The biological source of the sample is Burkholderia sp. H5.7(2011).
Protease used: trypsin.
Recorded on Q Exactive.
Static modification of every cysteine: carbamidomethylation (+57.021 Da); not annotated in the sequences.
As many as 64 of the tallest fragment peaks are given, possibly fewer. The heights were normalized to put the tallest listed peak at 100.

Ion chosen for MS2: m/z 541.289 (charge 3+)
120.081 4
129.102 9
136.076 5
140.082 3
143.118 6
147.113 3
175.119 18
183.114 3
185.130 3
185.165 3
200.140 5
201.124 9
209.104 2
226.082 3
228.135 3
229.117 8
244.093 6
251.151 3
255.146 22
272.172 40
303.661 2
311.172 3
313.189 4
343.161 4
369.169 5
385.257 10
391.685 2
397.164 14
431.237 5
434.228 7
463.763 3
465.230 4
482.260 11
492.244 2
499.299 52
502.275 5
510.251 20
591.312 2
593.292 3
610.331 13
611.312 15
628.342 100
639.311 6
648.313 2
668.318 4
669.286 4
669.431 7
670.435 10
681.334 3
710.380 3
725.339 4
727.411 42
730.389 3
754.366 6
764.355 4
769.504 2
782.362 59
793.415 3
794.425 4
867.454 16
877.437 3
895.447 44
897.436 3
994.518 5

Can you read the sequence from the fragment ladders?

Given a precursor m/z of 541.289 and a charge of 3+, the neutral mass equals 1620.845 Da.

With water plus a proton (19.018) as the starting point, the y ladder from the C-terminus reads:
y1 175.119: +156.101 = R
y2 272.172: +97.053 = P
y3 385.257: +113.085 = L/I
y4 499.299: +114.042 = N
y5 628.342: +129.043 = E
y6 727.411: +99.069 = V
Mass difference, last y ion to MH+: 894.44 = a gap of unknown composition

b series, N-terminal end first, starting from the mass of a proton (1.007):
b? 397.164: +396.157 = a gap of unknown composition
b? 510.251: +113.087 = L/I
b? 668.318: +158.067 = a gap that fits A + S, or G + T (order open)
b? 725.339: +57.021 = G
b? 782.362: +57.023 = G
b? 895.447: +113.085 = L/I
b? 994.518: +99.071 = V

That gives [396.157]L[158.067]GGLVENLPR; these steps do not settle the rest. Each L may be isoleucine.

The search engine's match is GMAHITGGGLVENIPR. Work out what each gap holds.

- GMAH: calculated 396.158, observed 396.157
- TG: calculated 158.069, observed 158.067
Peptide mass: 1620.841 Da (calculated).

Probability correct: 99%
What each peak is:
| m/z | ion |
|---|---|
| 628.34 | y5 |
| 782.36 | b9 |
| 499.30 | y4 |
| 895.45 | b10 |
| 727.41 | y6 |
| 272.17 | y2 |
| 255.15 | y2-NH3 |
| 510.25 | b5 |
| 175.12 | y1 |
| 867.45 | a10 |
| 611.31 | y5-NH3 |
| 397.16 | b4 |
| 610.33 | y5-H2O |
| 385.26 | y3 |
| 201.12 | int. VE-CO |
| 229.12 | int. VE |
| 244.09 | int. EN |
| 754.37 | a9 |
| 200.14 | int. NI-CO |
| 369.17 | a4 |
| 994.52 | b11 |
| 764.36 | b9-H2O |
| 343.16 | int. VEN |
| 668.32 | b7 |
| 725.34 | b8 |
| 226.08 | int. EN-H2O |
| 710.38 | y6-NH3 |
| 593.29 | b6-H2O |
| 877.44 | b10-H2O |
| 251.15 | int. HI |
| 228.14 | int. NI |
| 209.10 | int. AH |
| 391.69 | b9^2+ |
| 492.24 | b5-H2O |